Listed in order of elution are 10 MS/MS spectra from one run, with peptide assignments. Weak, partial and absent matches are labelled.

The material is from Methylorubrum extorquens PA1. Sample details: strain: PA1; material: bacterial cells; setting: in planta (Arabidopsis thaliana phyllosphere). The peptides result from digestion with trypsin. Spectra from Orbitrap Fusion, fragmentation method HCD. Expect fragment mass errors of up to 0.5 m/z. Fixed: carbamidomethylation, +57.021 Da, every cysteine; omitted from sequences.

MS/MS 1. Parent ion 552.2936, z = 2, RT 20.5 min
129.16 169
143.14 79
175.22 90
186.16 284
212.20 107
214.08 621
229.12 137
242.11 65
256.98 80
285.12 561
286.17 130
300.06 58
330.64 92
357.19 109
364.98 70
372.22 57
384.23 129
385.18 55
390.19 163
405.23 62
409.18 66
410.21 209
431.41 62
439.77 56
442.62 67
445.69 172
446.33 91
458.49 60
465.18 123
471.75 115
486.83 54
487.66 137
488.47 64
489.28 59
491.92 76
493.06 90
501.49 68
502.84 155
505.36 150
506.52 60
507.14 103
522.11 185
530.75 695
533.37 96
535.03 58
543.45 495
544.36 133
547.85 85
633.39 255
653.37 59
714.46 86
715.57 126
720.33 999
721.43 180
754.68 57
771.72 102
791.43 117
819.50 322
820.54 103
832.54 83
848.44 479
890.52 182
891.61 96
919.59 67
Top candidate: [Carbamyl]-GLAVSKDQSR
ID confidence: 85%
Marked peaks: 720.33 [y6], 214.08 [b2], 285.12 [b3], 543.45 [prec-H2O++], 819.50 [y7], 186.16 [a2], 633.39 [y5], 410.21 [y7++], 890.52 [y8], 721.43 [y6 M+1], 445.69 [y8++], 390.19 [y3], 505.36 [y4], 384.23 [b4], 820.54 [y7 M+1], 891.61 [y8 M+1], 175.22 [y1], 714.46 [b7], 506.52 [y4 M+1], 372.22 [y3-H2O]

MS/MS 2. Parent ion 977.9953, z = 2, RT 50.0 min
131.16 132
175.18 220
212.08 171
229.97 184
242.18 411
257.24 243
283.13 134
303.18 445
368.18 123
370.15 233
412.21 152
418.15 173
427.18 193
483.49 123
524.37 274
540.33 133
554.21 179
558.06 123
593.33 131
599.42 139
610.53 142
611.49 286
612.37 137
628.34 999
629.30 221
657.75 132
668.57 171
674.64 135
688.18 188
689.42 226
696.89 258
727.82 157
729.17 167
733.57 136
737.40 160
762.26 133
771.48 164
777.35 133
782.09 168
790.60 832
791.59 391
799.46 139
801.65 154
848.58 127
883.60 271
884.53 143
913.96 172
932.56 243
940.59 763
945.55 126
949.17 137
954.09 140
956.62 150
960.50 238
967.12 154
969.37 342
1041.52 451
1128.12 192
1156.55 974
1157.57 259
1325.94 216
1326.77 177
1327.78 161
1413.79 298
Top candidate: LQQTASGIN[Deamidated]TGPGTPLDGAR
ID confidence: 99%
Marked peaks: 628.34 [y6], 1156.55 [y12], 940.59 [y10], 1041.52 [y11], 303.18 [y3], 242.18 [b2], 969.37 [prec-H2O++], 1413.79 [y15], 524.37 [b5-H2O], 883.60 [y9], 1157.57 [y12 M+1], 370.15 [b3], 629.30 [b6], 175.18 [y1], 418.15 [y4], 771.48 [a8], 884.53 [y9 M+1], 799.46 [b8]

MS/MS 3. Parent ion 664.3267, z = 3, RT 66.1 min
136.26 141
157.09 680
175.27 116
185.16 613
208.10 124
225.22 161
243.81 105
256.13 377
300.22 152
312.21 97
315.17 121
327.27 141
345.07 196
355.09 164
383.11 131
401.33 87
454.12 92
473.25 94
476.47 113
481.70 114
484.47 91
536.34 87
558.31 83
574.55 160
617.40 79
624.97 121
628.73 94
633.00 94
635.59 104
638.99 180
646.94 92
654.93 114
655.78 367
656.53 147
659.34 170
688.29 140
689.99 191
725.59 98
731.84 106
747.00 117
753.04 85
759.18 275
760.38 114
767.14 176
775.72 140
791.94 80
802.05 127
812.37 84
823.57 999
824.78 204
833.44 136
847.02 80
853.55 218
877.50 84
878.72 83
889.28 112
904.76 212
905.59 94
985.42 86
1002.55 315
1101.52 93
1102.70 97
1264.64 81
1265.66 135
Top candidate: ALAAN[Deamidated]GDIYVNEAFSAAHR
ID confidence: 85%
Marked peaks: 157.09 [a2 or y1-H2O], 185.16 [b2], 256.13 [b3], 1002.55 [y9], 136.26 [imm(Y)], 327.27 [b4], 775.72 [y14++], 688.29 [y6], 383.11 [y3], 747.00 [y13++], 175.27 [y1], 312.21 [y2], 633.00 [y11++], 1101.52 [y10], 454.12 [y4], 1264.64 [y11]

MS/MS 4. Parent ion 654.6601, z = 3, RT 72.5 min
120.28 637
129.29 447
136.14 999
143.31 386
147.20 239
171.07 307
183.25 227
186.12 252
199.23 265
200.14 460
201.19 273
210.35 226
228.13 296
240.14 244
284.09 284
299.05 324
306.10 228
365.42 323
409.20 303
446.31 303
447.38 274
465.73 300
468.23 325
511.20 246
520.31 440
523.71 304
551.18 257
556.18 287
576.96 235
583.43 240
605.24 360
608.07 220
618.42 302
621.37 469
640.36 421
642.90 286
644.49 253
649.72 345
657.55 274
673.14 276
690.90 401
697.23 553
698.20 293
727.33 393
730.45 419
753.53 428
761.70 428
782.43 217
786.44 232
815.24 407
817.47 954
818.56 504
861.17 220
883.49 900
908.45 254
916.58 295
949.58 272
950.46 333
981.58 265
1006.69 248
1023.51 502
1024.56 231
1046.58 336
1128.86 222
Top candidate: RVPDN[Deamidated]NADYVSPLEMLK
ID confidence: 70%
Competing matches: RVPDNN[Deamidated]ADYVSPLEMLK (25%)
Marked peaks for the first candidate: 136.14 [imm(Y)], 817.47 [y7], 883.49 [b8], 697.23 [b6], 818.56 [y7 M+1], 520.31 [y4], 730.45 [y6], 1046.58 [b9], 468.23 [b4], 523.71 [b9++], 228.13 [a2], 916.58 [y8], 698.20 [b6 M+1], 908.45 [b16++], 583.43 [b5], 147.20 [y1], 786.44 [b14++], 608.07 [b11-H2O++]

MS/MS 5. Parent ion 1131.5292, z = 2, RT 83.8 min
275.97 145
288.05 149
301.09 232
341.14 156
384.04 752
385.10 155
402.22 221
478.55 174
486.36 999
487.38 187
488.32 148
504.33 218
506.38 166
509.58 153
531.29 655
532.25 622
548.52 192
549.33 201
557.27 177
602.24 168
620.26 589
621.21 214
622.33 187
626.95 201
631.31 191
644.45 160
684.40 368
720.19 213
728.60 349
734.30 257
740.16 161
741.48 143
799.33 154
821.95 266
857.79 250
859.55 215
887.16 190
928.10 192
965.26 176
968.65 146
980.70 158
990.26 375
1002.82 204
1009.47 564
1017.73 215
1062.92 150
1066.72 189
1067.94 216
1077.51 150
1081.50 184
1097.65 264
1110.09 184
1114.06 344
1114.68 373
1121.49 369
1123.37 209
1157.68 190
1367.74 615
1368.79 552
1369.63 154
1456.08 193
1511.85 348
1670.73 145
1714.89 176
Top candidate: [Carbamyl]-AADTFAMGSPGFGHDLSAPELK
ID confidence: 85%
Marked peaks: 486.36 [y4], 531.29 [b5-H2O], 1367.74 [y13], 620.26 [b6], 1009.47 [y9], 1368.79 [y13 M+1], 684.40 [y13++], 1511.85 [y15], 821.95 [y16++], 734.30 [b7-NH3], 301.09 [b3], 402.22 [b4], 621.21 [b6 M+1], 549.33 [b5], 1066.72 [y10], 487.38 [y4 M+1], 557.27 [y5], 602.24 [b6-H2O], 644.45 [y6]

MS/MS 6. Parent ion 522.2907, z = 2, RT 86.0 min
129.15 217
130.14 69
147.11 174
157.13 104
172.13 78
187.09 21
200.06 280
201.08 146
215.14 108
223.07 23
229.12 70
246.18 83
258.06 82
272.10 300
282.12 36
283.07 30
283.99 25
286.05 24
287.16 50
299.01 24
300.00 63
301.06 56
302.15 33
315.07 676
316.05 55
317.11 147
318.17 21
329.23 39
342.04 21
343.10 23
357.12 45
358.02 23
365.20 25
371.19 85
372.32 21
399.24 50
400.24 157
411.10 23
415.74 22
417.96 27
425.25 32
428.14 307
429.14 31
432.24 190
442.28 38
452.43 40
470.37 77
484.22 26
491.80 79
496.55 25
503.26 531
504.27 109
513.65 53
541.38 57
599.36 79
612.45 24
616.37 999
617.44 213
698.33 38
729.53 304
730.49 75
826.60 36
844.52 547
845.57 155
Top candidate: [Carbamyl]-GVDILADAVK
ID confidence: 85%
Marked peaks: 616.37 [y6], 315.07 [b3], 844.52 [y8], 503.26 [y5], 428.14 [b4], 729.53 [y7], 200.06 [b2], 129.15 [y1-H2O], 617.44 [y6 M+1], 432.24 [y4], 147.11 [y1], 400.24 [a4], 845.57 [y8 M+1], 317.11 [y3], 504.27 [y5 M+1], 246.18 [y2], 599.36 [y6-NH3], 172.13 [a2], 730.49 [y7 M+1], 229.12 [y2-NH3], 541.38 [b5], 287.16 [a3], 429.14 [b4 M+1], 365.20 [y7++], 612.45 [b6]

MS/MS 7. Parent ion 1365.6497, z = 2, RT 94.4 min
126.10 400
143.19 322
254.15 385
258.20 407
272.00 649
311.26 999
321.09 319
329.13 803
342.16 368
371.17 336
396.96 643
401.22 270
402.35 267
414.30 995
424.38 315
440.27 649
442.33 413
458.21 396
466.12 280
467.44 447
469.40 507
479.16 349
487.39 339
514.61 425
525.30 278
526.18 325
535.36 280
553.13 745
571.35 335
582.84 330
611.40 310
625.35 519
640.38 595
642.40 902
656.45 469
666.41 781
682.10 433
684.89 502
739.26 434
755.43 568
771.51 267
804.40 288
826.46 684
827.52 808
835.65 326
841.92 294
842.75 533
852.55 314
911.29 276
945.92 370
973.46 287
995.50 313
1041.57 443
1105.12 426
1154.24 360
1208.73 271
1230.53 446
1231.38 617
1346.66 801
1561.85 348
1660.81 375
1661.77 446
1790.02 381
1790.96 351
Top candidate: GITGIEIASVEPFADGAEFGSAGSYER
ID confidence: 99%
Marked peaks: 311.26 [b4-H2O], 329.13 [b4], 666.41 [b7-H2O], 826.46 [y8], 272.00 [b3], 755.43 [b8], 467.44 [y3], 1230.53 [y12], 1661.77 [y16 M+1], 682.10 [y6], 442.33 [b5], 254.15 [b3-H2O], 1790.02 [y17], 1660.81 [y16], 1790.96 [y17 M+1], 571.35 [b6], 143.19 [a2], 611.40 [y5], 973.46 [y9]

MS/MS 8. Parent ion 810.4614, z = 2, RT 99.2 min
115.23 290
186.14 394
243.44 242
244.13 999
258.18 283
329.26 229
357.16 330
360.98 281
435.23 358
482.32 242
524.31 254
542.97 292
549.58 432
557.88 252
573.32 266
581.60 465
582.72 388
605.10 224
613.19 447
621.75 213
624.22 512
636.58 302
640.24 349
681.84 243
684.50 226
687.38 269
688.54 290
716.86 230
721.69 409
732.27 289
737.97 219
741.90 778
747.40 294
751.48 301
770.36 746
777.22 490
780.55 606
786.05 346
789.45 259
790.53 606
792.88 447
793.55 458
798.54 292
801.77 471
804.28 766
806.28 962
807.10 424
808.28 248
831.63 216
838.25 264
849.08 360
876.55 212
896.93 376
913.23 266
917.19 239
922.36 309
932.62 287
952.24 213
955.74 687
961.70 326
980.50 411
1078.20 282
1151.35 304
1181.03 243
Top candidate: unknown

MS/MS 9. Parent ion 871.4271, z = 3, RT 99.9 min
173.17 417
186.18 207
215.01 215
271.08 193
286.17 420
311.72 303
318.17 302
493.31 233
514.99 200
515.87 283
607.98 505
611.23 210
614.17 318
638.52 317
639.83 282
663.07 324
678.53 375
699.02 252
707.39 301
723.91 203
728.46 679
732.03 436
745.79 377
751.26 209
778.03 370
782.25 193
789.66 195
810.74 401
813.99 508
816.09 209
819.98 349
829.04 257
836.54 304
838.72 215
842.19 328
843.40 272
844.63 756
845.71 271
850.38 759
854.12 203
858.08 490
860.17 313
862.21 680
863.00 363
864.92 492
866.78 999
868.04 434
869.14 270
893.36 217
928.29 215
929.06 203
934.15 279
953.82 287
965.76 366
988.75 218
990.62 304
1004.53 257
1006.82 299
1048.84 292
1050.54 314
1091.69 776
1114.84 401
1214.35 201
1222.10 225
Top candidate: [Carbamyl]-EIVEQDQYTGRFDPIEFVEVR
ID confidence: 40%
Marked peaks: 864.92 [y14++], 286.17 [b2], 173.17 [b1], 1114.84 [y18++], 988.75 [y8]

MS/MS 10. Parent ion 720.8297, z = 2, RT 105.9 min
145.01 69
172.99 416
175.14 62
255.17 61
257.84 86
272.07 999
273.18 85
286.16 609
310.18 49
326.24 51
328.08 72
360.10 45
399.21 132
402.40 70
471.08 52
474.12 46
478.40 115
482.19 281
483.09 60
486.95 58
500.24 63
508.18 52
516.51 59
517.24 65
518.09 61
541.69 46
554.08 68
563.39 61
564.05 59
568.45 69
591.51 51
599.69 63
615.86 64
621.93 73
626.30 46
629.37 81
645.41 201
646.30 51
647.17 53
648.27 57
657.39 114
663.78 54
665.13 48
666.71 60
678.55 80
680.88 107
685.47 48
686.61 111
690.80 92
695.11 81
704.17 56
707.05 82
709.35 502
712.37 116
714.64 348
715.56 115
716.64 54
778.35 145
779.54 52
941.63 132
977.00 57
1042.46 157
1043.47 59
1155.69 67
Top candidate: [Carbamyl]-ELLTYMMEDPR
ID confidence: 90%
Marked peaks: 272.07 [y2], 286.16 [b2], 172.99 [b1], 482.19 [b4-H2O], 645.41 [b5-H2O], 1042.46 [y8], 778.35 [y6], 399.21 [b3], 629.37 [y5-H2O], 145.01 [a1], 500.24 [b4], 175.14 [y1], 255.17 [y2-NH3], 483.09 [b4-H2O M+1], 1043.47 [y8 M+1], 779.54 [y6 M+1], 646.30 [b5-H2O M+1]